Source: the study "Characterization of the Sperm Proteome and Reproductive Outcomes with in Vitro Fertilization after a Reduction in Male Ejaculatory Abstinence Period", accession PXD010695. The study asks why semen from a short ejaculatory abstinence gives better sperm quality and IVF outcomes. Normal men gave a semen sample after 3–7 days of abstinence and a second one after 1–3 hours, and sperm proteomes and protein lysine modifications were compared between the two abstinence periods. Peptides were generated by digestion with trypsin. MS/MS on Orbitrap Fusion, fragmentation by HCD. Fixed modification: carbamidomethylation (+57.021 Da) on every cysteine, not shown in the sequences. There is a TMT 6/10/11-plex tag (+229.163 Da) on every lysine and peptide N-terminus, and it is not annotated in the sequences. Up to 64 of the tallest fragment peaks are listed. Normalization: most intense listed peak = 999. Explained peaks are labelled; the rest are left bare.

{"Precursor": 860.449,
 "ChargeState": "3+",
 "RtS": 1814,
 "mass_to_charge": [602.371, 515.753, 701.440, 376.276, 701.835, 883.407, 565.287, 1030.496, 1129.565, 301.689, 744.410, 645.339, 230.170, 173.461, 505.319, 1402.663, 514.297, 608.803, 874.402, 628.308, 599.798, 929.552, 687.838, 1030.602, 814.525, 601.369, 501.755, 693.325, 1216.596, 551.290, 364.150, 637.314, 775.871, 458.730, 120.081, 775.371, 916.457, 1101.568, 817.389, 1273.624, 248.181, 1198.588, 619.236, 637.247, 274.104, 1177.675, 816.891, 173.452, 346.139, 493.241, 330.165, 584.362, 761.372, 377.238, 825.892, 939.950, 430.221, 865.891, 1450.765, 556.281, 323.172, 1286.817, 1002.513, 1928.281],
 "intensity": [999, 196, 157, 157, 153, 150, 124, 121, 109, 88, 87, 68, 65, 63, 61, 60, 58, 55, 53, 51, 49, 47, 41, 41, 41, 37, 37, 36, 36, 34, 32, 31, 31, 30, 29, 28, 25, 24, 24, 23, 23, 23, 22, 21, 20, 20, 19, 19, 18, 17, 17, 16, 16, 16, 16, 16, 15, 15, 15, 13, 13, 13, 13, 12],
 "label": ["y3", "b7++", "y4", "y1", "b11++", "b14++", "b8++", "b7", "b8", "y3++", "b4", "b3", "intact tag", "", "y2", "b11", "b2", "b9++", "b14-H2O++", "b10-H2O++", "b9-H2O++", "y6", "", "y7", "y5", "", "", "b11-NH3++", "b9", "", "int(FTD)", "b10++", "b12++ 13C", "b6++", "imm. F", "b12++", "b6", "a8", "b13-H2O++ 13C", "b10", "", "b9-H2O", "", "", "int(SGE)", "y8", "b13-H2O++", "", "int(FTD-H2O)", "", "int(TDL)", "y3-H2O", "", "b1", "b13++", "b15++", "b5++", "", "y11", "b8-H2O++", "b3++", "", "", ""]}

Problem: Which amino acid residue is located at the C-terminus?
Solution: The residue is lysine (K).

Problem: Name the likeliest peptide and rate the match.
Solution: FHMVDGNVSGEFTDLVPEK (prob. 99%)

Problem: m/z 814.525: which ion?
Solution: At m/z 814.525: y5, corresponding to the last 5 residues (LVPEK), charge 1+.

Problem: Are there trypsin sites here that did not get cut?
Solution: No.

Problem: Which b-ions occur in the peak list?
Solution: b1, b2, b3, b4, b5, b6, b7, b8, b9, b10, b11, b12, b13, b14 and b15.

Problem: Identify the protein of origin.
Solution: Activator of 90 kDa heat shock protein ATPase homolog 1 (AHSA1, O95433), residues 250 to 268.